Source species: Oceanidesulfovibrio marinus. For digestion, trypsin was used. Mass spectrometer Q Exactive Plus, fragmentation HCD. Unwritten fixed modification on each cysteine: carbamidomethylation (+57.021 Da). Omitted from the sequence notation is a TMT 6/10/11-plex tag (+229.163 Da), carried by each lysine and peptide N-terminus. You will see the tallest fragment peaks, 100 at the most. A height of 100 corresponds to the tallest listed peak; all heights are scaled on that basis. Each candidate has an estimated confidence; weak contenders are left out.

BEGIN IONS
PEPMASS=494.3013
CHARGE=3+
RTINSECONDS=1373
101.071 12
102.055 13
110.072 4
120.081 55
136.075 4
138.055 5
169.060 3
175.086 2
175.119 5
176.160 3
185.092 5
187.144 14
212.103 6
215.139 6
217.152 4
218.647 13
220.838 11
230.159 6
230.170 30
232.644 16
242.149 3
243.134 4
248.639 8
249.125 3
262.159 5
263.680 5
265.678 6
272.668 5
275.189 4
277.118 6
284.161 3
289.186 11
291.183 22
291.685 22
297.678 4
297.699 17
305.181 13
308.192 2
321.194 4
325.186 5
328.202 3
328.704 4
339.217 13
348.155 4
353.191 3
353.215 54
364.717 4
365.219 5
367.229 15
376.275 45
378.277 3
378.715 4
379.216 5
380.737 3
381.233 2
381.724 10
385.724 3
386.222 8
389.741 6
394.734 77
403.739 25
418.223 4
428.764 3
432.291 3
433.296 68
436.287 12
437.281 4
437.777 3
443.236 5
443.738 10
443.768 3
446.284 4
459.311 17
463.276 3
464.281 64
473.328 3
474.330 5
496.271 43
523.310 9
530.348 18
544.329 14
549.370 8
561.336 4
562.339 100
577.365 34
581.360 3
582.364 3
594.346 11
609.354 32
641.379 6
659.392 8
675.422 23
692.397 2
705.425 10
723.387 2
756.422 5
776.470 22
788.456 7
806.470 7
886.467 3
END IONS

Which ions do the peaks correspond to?
y3	562.34
b5-18^2	394.73
y2	433.30
b2	464.28
b4^2	353.22
y1	376.28
b3	577.37
cleaved tag	230.17
b5^2	403.74
y4	675.42
y5	776.47
b2^2	232.64
TI-28 internal	187.14
y3-18	544.33
imm E	102.06
imm Q	101.07
a2	436.29
b3^2	289.19
b4	705.43
a3	549.37
b5-18	788.46
b5	806.47
TI internal	215.14
y3-18^2	272.67
y2^2	217.15
IE internal	243.13
imm H	110.07
LQ internal	242.15

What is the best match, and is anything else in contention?
PHLQTIEGK
Probability: 99%